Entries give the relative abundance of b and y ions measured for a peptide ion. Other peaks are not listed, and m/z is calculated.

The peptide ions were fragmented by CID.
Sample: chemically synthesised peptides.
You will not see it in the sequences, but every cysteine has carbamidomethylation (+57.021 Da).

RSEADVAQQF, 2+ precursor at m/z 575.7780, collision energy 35
166.086	2	y1
294.145	17	y2
329.661	3	b6^2
365.180	17	b7^2
373.183	4	b3
422.203	7	y3
429.209	19	b8^2
444.220	7	b4
493.241	100	y4
559.247	11	b5
592.309	3	y5
658.315	40	b6
707.336	2	y6
729.353	27	b7
778.373	1	y7
857.411	42	b8
907.416	3	y8
985.470	7	b9

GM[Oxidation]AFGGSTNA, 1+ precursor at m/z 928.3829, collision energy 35
305.146	3	y3
423.170	10	b4
449.199	4	y5
480.191	7	b5
506.221	56	y6
537.213	29	b6
624.245	25	b7
653.289	72	y7
724.326	99	y8
725.292	59	b8
839.335	100	b9

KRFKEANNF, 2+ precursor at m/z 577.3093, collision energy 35
280.129	7	y2
285.203	6	b2
394.172	5	y3
432.272	4	b3
437.748	15	b7^2
465.209	5	y4
494.770	100	b8^2
513.262	12	y8^2
560.367	70	b4
594.252	7	y5
689.409	23	b5
722.347	3	y6
760.446	7	b6
869.415	8	y7
874.489	18	b7
1025.516	3	y8

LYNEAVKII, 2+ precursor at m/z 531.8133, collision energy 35
245.186	34	y2
277.155	27	b2
373.281	100	y3
391.198	8	b3
393.740	9	y7^2
409.724	11	b7^2
466.266	50	b8^2
472.349	26	y4
475.271	29	y8^2
520.240	19	b4
543.386	27	y5
591.277	11	b5
672.429	15	y6
690.346	39	b6
786.472	62	y7
818.441	27	b7
931.525	27	b8
949.535	5	y8

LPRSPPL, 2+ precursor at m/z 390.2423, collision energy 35
132.102	15	y1
211.144	6	b2
227.642	1	b4^2
229.155	30	y2
276.169	51	b5^2
324.695	100	b6^2
326.207	24	y3
333.700	94	y6^2
367.245	45	b3
413.239	5	y4
454.277	23	b4
551.330	21	b5
569.341	18	y5
648.383	11	b6
666.393	54	y6

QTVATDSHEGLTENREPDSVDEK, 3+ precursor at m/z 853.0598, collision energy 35
276.155	35	y2
329.182	3	b3
391.182	11	y3
485.217	5	b9^2
501.267	3	b5
513.728	41	b10^2
537.757	3	y9^2
577.283	73	y5
594.778	35	y10^2
659.299	5	y11^2
685.315	5	b13^2
703.326	8	b7
709.823	22	y12^2
766.365	16	y13^2
789.362	35	y7
794.876	49	y14^2
820.387	16	b15^2
840.385	5	b8
859.397	11	y15^2
884.908	5	b16^2
918.405	5	y8
927.927	30	y16^2
969.427	5	b9
971.443	100	y17^2
990.948	8	b18^2
1026.449	14	b10
1028.956	73	y18^2
1074.506	5	y9
1079.480	73	y19^2
1114.999	81	y20^2
1141.512	57	b21^2
1164.533	76	y21^2
1188.549	5	y10
1206.033	5	b22^2
1215.057	8	y22^2

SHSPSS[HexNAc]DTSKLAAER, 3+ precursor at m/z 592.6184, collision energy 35
205.095	2	b4^2
225.098	15	b2
248.611	1	b5^2
312.130	8	b3
344.211	1	y6^2
375.199	2	y3
409.183	2	b4
438.251	16	y8^2
446.236	5	y4
495.764	2	y9^2
496.215	5	b5
501.704	2	b8^2
545.220	8	b9^2
559.320	10	y5
665.810	3	b11^2
684.336	3	y11^2
687.415	2	y6
701.328	2	b12^2
732.862	46	y12^2
776.378	66	y13^2
786.326	100	b6
801.368	4	b14^2
844.908	2	y14^2
875.495	10	y8
901.353	1	b7
990.521	2	y9
1089.433	1	b9
1330.612	2	b11

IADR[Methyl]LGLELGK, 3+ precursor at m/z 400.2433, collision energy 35
185.128	5	b2
317.218	3	y3
377.235	1	b7^2
441.756	2	b8^2
446.261	3	y4
450.287	3	y8^2
507.801	75	y9^2
543.319	100	y10^2
559.345	1	y5
616.366	2	y6
640.378	1	b6

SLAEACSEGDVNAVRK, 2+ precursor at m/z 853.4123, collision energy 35
272.160	13	b3
303.214	15	y2
401.203	8	b4
402.282	14	y3
429.743	4	y8^2
472.240	8	b5
473.319	27	y4
494.265	1	y9^2
587.362	38	y5
617.796	3	y11^2
632.271	9	b6
653.314	55	y12^2
686.431	100	y6
717.836	13	y13^2
719.303	29	b7
801.458	21	y7
809.896	8	y15^2
858.479	6	y8
905.367	4	b9
987.522	24	y9
1020.394	23	b10
1074.554	47	y10
1119.462	8	b11
1233.505	3	b12
1234.584	36	y11
1304.542	4	b13
1305.622	24	y12
1403.611	3	b14
1434.664	3	y13

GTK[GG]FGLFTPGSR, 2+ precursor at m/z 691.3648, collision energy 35
319.172	2	y3
401.214	22	b3
416.225	100	y4
417.727	13	y8^2
491.261	2	y9^2
517.273	58	y5
532.282	1	b9^2
548.283	27	b4
560.793	8	b10^2
604.309	4	b11^2
605.304	7	b5
612.330	46	y10^2
662.854	9	y11^2
664.341	57	y6
718.388	22	b6
777.425	14	y7
834.447	62	y8
865.457	32	b7
966.504	59	b8
981.515	54	y9
1063.557	1	b9
1120.579	2	b10
1207.611	3	b11